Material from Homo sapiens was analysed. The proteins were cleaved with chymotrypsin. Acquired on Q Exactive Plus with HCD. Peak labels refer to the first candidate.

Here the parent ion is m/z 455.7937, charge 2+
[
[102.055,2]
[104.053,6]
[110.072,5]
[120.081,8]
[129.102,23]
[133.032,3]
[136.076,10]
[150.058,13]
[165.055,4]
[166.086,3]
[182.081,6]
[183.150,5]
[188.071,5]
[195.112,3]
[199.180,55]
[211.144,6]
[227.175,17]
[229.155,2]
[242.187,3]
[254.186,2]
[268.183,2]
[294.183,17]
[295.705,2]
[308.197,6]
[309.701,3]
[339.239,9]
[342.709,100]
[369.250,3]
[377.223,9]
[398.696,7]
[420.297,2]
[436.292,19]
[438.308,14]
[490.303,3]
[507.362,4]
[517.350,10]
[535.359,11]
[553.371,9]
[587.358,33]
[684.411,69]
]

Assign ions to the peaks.
150.058 (y1); 377.223 (y3); 490.303 (y4); 587.358 (y5); 294.183 (y5++); 684.411 (y6); 342.709 (y6++); 227.175 (b2); 199.180 (a2); 183.150 (LP-CO internal); 195.112 (PP internal); 211.144 (LP internal); 242.187 (IK internal); 308.197 (LPP internal); 339.239 (PIK internal); 436.292 (PPIK internal); 438.308 (PIKV internal); 535.359 (PPIKV internal); 104.053 (Imm-M)

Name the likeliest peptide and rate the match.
{"ILPPIKVM": 0.99}

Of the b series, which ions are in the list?
b2.

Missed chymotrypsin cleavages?
Missed sites: 0.